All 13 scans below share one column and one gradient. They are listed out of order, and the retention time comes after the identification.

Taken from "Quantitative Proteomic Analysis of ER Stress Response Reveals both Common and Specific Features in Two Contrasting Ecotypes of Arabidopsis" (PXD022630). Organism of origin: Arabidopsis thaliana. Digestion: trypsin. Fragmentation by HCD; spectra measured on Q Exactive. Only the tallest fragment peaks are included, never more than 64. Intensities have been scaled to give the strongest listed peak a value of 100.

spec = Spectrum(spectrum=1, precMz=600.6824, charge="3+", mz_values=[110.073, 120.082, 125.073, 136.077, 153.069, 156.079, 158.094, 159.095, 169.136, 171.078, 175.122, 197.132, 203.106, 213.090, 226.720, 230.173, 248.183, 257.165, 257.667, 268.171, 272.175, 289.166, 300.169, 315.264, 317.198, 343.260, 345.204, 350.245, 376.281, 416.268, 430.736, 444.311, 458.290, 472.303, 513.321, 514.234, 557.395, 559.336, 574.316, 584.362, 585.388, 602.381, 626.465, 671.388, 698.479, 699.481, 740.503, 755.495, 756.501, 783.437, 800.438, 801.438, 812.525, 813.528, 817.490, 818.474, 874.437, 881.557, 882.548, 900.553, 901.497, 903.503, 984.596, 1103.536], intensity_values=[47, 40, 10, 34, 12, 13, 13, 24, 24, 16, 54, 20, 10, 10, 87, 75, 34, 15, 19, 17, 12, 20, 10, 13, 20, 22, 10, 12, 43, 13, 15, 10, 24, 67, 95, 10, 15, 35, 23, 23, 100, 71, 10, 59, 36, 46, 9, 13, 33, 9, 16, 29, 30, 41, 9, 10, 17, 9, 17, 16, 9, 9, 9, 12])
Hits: {"(tmt)-LEILGGSTESAPVAAR": "very strong"}
What each peak is: [(158.094, "y1-NH3"), (175.122, "y1"), (230.173, "tag ion"), (257.165, "y5 2+"), (268.171, "APV internal"), (300.169, "y3-NH3"), (315.264, "a1"), (317.198, "y3"), (343.260, "b1"), (416.268, "y4"), (444.311, "a2"), (472.303, "b2"), (513.321, "y5"), (557.395, "a3"), (584.362, "y6"), (585.388, "b3"), (671.388, "y7"), (698.479, "b4"), (755.495, "b5"), (800.438, "y8"), (812.525, "b6"), (901.497, "y9")]
Elution time: 30.0 minutes

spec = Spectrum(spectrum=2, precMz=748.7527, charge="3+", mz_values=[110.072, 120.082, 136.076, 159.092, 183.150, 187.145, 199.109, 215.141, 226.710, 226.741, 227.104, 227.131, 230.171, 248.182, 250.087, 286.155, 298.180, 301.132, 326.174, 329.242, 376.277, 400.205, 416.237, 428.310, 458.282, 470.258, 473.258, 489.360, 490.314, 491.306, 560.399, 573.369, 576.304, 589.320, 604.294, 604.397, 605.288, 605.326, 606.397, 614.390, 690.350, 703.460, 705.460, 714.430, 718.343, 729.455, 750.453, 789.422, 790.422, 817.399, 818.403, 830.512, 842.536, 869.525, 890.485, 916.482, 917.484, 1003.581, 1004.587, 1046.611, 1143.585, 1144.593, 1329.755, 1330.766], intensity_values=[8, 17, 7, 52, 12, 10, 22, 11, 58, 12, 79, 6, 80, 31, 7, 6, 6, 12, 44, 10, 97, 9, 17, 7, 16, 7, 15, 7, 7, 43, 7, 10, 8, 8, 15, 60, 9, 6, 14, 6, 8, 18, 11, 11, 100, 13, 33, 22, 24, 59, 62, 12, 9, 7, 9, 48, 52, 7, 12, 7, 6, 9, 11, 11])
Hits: {"(tmt)-ADGMNVVPEVWNVLDK(tmt)": "very strong"}
What each peak is: [(159.092, "imm. W"), (230.171, "tag ion"), (326.174, "VPE internal"), (376.277, "y1"), (400.205, "VWN internal"), (416.237, "b2"), (473.258, "b3"), (491.306, "y2"), (576.304, "a4"), (604.294, "b4"), (604.397, "y3"), (605.288, "b4 isotope"), (690.350, "a5"), (703.460, "y4"), (718.343, "b5"), (916.482, "b7"), (917.484, "b7 isotope"), (1003.581, "y6")]
Elution time: 50.0 minutes

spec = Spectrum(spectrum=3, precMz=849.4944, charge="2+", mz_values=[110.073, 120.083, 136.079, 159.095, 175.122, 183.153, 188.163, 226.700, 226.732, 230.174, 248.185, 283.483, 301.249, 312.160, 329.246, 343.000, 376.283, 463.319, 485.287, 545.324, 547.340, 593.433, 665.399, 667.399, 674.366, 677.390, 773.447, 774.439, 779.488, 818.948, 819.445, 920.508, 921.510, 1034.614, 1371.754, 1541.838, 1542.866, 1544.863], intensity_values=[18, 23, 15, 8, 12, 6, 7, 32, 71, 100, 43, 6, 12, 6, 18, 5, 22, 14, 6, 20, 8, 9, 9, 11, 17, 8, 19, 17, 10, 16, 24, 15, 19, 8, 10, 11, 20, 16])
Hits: {"(tmt)-VTDEVFIAMSK(tmt)": "very strong"}
What each peak is: [(120.083, "imm. F"), (230.174, "tag ion"), (301.249, "a1"), (329.246, "b1"), (376.283, "y1"), (463.319, "y2"), (545.324, "b3"), (665.399, "y4"), (674.366, "b4"), (773.447, "b5"), (774.439, "b5 isotope"), (920.508, "b6")]
Elution time: 37.8 minutes

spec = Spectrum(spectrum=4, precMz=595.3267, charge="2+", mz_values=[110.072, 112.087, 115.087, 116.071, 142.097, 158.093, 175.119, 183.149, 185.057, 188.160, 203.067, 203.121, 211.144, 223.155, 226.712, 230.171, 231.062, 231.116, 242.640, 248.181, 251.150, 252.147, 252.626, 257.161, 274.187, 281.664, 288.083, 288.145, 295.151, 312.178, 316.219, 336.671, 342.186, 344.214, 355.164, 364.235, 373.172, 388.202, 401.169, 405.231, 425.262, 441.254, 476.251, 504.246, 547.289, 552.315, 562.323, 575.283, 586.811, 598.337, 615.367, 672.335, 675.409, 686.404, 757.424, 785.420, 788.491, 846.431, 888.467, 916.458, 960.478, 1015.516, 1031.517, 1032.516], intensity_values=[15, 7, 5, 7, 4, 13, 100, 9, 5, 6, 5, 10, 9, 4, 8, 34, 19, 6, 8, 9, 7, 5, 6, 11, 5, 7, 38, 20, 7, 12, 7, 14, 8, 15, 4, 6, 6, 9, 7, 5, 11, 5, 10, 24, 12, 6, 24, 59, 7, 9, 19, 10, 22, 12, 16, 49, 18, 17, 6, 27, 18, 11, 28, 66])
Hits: {"(tmt)-NC(cam)APIMVR": "very strong"}
What each peak is: [(112.087, "imm. R-NH3"), (158.093, "y1-NH3"), (175.119, "y1"), (183.149, "PI-CO internal"), (203.121, "MV-CO internal"), (211.144, "PI internal"), (230.171, "tag ion"), (231.116, "MV internal"), (251.150, "y4-NH3 2+"), (257.161, "y2-NH3"), (274.187, "y2"), (316.219, "a1"), (342.186, "PIM internal"), (344.214, "b1"), (388.202, "y3-NH3"), (405.231, "y3"), (441.254, "PIMV internal"), (476.251, "a2"), (504.246, "b2"), (547.289, "a3"), (575.283, "b3"), (586.811, "p-NH3 2+"), (598.337, "y5-NH3"), (615.367, "y5"), (672.335, "b4"), (686.404, "y6"), (757.424, "a5"), (785.420, "b5"), (846.431, "y7"), (888.467, "a6"), (916.458, "b6")]
Elution time: 12.8 minutes

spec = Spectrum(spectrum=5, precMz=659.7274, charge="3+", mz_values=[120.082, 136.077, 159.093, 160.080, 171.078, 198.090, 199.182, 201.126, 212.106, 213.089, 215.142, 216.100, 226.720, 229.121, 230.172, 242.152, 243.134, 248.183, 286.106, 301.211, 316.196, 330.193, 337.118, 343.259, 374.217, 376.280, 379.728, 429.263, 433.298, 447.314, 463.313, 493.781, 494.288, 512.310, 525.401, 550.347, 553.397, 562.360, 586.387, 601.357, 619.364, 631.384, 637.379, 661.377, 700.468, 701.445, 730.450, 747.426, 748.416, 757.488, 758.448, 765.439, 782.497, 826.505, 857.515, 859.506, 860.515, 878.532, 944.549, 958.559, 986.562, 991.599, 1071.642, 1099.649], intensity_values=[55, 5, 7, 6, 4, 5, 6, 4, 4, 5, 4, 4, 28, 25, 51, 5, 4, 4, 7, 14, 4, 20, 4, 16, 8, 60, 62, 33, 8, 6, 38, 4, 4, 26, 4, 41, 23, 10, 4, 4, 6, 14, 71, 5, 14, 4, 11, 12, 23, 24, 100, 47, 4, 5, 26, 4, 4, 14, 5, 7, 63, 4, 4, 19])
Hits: {"(tmt)-APNFVVELIQSSSK(tmt)": "very strong"}
What each peak is: [(120.082, "imm. F"), (198.090, "QS-H2O internal"), (201.126, "VE-CO internal"), (212.106, "PN internal"), (215.142, "EL-CO internal"), (216.100, "QS internal"), (229.121, "VE internal"), (230.172, "tag ion"), (242.152, "IQ internal"), (243.134, "EL internal"), (301.211, "b1"), (374.217, "y5-H2O 2+"), (376.280, "y1"), (463.313, "y2"), (512.310, "b3"), (550.347, "y3"), (601.357, "y9-H2O 2+"), (619.364, "y4-H2O"), (637.379, "y4"), (730.450, "a5"), (747.426, "y5-H2O"), (748.416, "y5-NH3"), (758.448, "b5"), (765.439, "y5"), (857.515, "b6"), (860.515, "y6-H2O"), (878.532, "y6"), (958.559, "a7"), (986.562, "b7"), (1071.642, "a8"), (1099.649, "b8")]
Elution time: 48.9 minutes

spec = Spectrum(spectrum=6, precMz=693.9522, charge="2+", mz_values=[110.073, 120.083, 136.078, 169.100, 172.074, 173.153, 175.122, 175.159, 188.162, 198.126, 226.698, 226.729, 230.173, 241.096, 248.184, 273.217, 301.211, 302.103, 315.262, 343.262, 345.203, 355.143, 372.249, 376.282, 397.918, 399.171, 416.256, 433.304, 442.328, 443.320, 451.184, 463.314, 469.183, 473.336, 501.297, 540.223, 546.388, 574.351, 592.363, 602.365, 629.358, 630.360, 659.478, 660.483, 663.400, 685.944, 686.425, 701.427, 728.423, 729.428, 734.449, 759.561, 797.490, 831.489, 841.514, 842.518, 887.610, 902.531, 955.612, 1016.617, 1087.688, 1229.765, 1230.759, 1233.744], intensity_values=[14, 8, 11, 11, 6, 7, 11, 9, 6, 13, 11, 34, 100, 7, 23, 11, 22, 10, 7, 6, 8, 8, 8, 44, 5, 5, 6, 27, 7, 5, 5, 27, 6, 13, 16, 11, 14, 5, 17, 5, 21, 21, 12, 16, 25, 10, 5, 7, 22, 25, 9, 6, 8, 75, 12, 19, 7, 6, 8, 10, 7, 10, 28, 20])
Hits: {"(tmt)-AAEQVLIGK(tmt)": "very strong"}
What each peak is: [(230.173, "tag ion"), (273.217, "a1"), (301.211, "b1"), (372.249, "b2"), (376.282, "y1"), (433.304, "y2"), (501.297, "b3"), (546.388, "y3"), (629.358, "b4"), (659.478, "y4"), (728.423, "b5"), (841.514, "b6")]
Elution time: 23.5 minutes

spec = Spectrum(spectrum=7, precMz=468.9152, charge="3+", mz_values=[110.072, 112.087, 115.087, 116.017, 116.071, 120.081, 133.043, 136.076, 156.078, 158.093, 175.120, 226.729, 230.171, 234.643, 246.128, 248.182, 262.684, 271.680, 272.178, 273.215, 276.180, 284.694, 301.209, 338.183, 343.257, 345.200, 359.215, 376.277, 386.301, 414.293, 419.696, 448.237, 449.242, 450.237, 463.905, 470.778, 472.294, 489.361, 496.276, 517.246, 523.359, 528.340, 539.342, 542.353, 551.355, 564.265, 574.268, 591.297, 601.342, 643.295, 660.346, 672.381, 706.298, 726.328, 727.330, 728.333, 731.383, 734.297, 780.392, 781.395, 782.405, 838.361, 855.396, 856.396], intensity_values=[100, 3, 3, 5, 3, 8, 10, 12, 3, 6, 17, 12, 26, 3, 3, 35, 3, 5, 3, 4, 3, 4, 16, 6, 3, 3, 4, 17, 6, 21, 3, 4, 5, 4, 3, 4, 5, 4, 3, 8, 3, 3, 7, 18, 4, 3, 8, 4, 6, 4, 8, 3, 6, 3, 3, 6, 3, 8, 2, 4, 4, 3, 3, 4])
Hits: {"(tmt)-ALHQYDC(cam)LR": "strong"}
What each peak is: [(110.072, "imm. H"), (112.087, "imm. R-NH3"), (133.043, "imm. C(cam)"), (136.076, "imm. Y"), (158.093, "y1-NH3"), (175.120, "y1"), (230.171, "tag ion"), (273.215, "a1"), (276.180, "b3 2+"), (301.209, "b1"), (386.301, "a2"), (414.293, "b2"), (448.237, "y3"), (523.359, "a3"), (551.355, "b3"), (726.328, "y5")]
Elution time: 9.5 minutes

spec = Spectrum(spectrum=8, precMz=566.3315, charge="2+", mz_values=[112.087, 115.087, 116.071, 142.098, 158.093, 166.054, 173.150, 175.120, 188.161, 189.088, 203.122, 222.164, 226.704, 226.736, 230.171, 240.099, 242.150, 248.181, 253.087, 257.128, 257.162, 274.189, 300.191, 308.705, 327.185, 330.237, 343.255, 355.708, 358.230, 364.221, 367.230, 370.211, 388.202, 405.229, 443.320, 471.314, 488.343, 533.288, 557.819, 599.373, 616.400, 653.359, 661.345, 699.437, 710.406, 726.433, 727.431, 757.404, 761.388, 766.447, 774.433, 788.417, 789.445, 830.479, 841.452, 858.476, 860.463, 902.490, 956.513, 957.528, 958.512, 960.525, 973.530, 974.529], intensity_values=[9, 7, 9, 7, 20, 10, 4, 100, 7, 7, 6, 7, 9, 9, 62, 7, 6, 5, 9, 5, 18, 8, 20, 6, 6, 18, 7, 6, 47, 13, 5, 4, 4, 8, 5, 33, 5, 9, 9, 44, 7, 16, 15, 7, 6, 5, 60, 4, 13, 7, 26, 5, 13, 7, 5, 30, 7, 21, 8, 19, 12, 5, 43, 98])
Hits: {"(tmt)-QIQQMVR": "very strong"}
What each peak is: [(112.087, "imm. R-NH3"), (158.093, "y1-NH3"), (175.120, "y1"), (230.171, "tag ion"), (242.150, "IQ internal"), (257.128, "QQ internal"), (257.162, "y2-NH3"), (274.189, "y2"), (330.237, "a1"), (358.230, "b1"), (370.211, "IQQ internal"), (388.202, "y3-NH3"), (405.229, "y3"), (443.320, "a2"), (471.314, "b2"), (533.288, "y4"), (557.819, "p-NH3 2+"), (599.373, "b3"), (661.345, "y5"), (699.437, "a4"), (710.406, "b4-NH3"), (727.431, "b4"), (757.404, "y6-NH3"), (774.433, "y6"), (830.479, "a5"), (841.452, "b5-NH3"), (858.476, "b5")]
Elution time: 11.2 minutes

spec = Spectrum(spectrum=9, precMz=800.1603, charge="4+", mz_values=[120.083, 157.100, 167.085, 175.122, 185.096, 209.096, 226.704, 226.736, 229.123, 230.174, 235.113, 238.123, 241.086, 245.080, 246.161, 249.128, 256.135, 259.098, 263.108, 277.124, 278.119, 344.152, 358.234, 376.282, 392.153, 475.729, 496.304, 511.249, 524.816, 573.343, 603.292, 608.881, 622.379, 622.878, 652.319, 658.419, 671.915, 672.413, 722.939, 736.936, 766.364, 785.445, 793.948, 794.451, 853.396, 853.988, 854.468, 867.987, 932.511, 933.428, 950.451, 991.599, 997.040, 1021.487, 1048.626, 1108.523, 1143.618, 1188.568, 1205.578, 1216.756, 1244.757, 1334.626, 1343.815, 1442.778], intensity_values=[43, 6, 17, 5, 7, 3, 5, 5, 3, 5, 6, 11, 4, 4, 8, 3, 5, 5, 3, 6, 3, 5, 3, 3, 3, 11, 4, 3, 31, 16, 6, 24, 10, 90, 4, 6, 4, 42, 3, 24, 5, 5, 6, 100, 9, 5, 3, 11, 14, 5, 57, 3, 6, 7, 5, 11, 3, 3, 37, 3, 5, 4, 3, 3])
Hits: {"(tmt)-K(tmt)ETSSGPVVEDFEEPSAPSNYNEAR": "very strong"}
What each peak is: [(120.083, "imm. F"), (157.100, "PS-CO internal"), (167.085, "PS-H2O internal"), (175.122, "y1"), (185.096, "PS internal"), (229.123, "VE internal"), (230.174, "tag ion"), (235.113, "DF-CO internal"), (238.123, "PSA-H2O internal"), (241.086, "EE-H2O internal"), (245.080, "ED internal"), (246.161, "y2"), (249.128, "FE-CO internal"), (256.135, "PSA internal"), (259.098, "EE internal"), (263.108, "DF internal"), (277.124, "FE internal"), (278.119, "NY internal"), (344.152, "VED internal"), (392.153, "EDF internal"), (475.729, "y8 2+"), (496.304, "b5 2+"), (511.249, "y9 2+"), (524.816, "b6 2+"), (573.343, "b7 2+"), (603.292, "y11 2+"), (622.878, "b8 2+"), (652.319, "y5"), (672.413, "b9 2+"), (736.936, "b10 2+"), (766.364, "y6"), (785.445, "b11-H2O 2+"), (794.451, "b11 2+"), (853.396, "y7"), (867.987, "b12 2+"), (932.511, "b13 2+"), (933.428, "y8-NH3"), (950.451, "y8"), (991.599, "b5"), (997.040, "b14 2+"), (1021.487, "y9"), (1048.626, "b6"), (1108.523, "y10"), (1205.578, "y11"), (1216.756, "a8"), (1244.757, "b8"), (1334.626, "y12"), (1343.815, "b9")]
Elution time: 20.8 minutes

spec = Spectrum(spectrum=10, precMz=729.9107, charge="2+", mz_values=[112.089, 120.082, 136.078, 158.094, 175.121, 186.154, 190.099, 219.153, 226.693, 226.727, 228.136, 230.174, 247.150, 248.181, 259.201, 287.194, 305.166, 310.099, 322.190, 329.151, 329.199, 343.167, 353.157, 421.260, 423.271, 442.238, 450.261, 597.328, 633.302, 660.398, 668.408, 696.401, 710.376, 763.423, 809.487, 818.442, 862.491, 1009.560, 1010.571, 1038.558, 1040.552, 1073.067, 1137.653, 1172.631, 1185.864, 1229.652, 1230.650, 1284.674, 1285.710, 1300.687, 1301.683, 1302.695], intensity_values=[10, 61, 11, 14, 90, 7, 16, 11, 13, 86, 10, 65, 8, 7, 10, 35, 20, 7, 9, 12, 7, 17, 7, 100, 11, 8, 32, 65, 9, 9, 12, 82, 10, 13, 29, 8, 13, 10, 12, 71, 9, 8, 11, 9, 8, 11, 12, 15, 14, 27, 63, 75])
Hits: {"(tmt)-GYFVLNDVFR": "very strong"}
What each peak is: [(112.089, "imm. R-NH3"), (120.082, "imm. F"), (136.078, "imm. Y"), (158.094, "y1-NH3"), (175.121, "y1"), (219.153, "FV-CO internal"), (228.136, "LN internal"), (230.174, "tag ion"), (247.150, "FV internal"), (259.201, "a1"), (287.194, "b1"), (305.166, "y2-NH3"), (322.190, "y2"), (329.151, "NDV internal"), (343.167, "LND internal"), (421.260, "y3"), (442.238, "VLND internal"), (450.261, "b2"), (597.328, "b3"), (633.302, "y5-NH3"), (668.408, "a4"), (696.401, "b4"), (763.423, "y6"), (809.487, "b5"), (862.491, "y7"), (1009.560, "y8"), (1010.571, "a7"), (1038.558, "b7"), (1172.631, "y9")]
Elution time: 41.0 minutes

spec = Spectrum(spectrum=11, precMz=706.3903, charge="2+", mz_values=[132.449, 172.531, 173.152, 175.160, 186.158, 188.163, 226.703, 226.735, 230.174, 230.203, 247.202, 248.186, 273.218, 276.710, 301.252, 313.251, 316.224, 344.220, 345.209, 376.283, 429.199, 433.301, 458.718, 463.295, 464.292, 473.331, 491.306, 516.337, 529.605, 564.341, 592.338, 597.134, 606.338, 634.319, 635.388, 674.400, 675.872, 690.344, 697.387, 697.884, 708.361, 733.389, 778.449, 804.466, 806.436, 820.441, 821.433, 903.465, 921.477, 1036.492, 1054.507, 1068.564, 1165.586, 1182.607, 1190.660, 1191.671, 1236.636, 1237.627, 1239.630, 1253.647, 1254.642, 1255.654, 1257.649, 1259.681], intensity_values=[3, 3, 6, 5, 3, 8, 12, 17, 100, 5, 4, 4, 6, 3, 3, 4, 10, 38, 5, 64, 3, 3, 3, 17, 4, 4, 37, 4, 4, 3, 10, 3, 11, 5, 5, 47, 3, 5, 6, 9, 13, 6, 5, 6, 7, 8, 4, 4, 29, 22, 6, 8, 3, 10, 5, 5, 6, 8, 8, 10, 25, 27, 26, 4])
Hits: {"(tmt)-NFTDVDDK(tmt)": "very strong"}
What each peak is: [(230.174, "tag ion"), (316.224, "a1"), (344.220, "b1"), (376.283, "y1"), (463.295, "a2"), (464.292, "a2 isotope"), (491.306, "y2"), (564.341, "a3"), (592.338, "b3"), (606.338, "y3"), (690.344, "b4-NH3"), (697.387, "p-H2O 2+"), (697.884, "p-NH3 2+"), (778.449, "a5"), (806.436, "b5"), (820.441, "y5"), (821.433, "y5 isotope"), (903.465, "b6-H2O"), (921.477, "b6"), (1036.492, "b7"), (1068.564, "y7")]
Elution time: 15.9 minutes

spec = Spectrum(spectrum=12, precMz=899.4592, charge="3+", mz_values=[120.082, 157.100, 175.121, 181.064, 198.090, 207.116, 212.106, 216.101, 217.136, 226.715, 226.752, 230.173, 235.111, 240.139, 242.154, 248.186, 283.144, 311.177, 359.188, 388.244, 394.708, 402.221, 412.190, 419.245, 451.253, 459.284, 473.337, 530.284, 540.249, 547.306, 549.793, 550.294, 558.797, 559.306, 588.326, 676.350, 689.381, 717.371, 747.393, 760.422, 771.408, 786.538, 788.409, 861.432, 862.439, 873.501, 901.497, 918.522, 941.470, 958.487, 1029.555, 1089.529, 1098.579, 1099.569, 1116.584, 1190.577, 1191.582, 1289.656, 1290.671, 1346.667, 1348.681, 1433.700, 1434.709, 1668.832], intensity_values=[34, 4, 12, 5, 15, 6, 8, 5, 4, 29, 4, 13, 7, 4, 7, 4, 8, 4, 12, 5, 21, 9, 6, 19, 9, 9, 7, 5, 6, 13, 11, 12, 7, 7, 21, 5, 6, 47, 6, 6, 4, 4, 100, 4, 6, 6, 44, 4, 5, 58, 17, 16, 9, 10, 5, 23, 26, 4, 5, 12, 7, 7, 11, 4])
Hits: {"(tmt)-SAAEEALQSFSGVTMPNAEQPFR": "very strong"}
What each peak is: [(120.082, "imm. F"), (157.100, "GV internal"), (175.121, "y1"), (198.090, "QS-H2O internal"), (207.116, "SF-CO internal"), (212.106, "PN internal"), (216.101, "QS internal"), (230.173, "tag ion"), (235.111, "SF internal"), (242.154, "LQ internal"), (283.144, "PNA internal"), (388.244, "b2"), (402.221, "y3-NH3"), (412.190, "PNAE internal"), (419.245, "y3"), (459.284, "b3"), (530.284, "y4-NH3"), (540.249, "PNAEQ internal"), (547.306, "y4"), (588.326, "b4"), (676.350, "y5"), (689.381, "a5"), (717.371, "b5"), (747.393, "y6"), (760.422, "a6"), (788.409, "b6"), (861.432, "y7"), (873.501, "a7"), (901.497, "b7"), (958.487, "y8"), (1029.555, "b8"), (1089.529, "y9"), (1098.579, "b9-H2O"), (1099.569, "b9-NH3"), (1116.584, "b9"), (1190.577, "y10"), (1191.582, "y10 isotope"), (1289.656, "y11"), (1290.671, "y11 isotope"), (1346.667, "y12"), (1348.681, "p 2+"), (1433.700, "y13"), (1434.709, "y13 isotope")]
Elution time: 40.6 minutes

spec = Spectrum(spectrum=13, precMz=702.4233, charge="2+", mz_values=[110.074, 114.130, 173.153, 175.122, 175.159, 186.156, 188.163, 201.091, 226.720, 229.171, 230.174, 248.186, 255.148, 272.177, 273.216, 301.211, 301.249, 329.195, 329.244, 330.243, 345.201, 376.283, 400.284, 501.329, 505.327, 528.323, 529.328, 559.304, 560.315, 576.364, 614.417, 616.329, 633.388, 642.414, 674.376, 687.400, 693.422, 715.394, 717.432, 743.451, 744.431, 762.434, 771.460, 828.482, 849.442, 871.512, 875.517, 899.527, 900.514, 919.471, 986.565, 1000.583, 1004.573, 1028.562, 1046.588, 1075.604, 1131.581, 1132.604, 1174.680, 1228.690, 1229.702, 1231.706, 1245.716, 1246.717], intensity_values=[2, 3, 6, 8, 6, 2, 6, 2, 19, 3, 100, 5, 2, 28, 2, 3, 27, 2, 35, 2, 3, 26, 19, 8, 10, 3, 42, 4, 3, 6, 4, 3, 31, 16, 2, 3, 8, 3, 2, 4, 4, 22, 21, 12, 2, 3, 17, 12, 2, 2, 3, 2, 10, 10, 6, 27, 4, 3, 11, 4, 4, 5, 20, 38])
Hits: {"(tmt)-VAEIEGAEK(tmt)": "very strong"}
What each peak is: [(201.091, "AE internal"), (230.174, "tag ion"), (301.249, "a1"), (329.244, "b1"), (330.243, "b1 isotope"), (376.283, "y1"), (400.284, "b2"), (501.329, "a3"), (505.327, "y2"), (529.328, "b3"), (576.364, "y3"), (614.417, "a4"), (633.388, "y4"), (642.414, "b4"), (693.422, "p-H2O 2+"), (762.434, "y5"), (771.460, "b5"), (828.482, "b6"), (875.517, "y6"), (899.527, "b7"), (1000.583, "a8"), (1004.573, "y7"), (1028.562, "b8"), (1075.604, "y8")]
Elution time: 16.4 minutes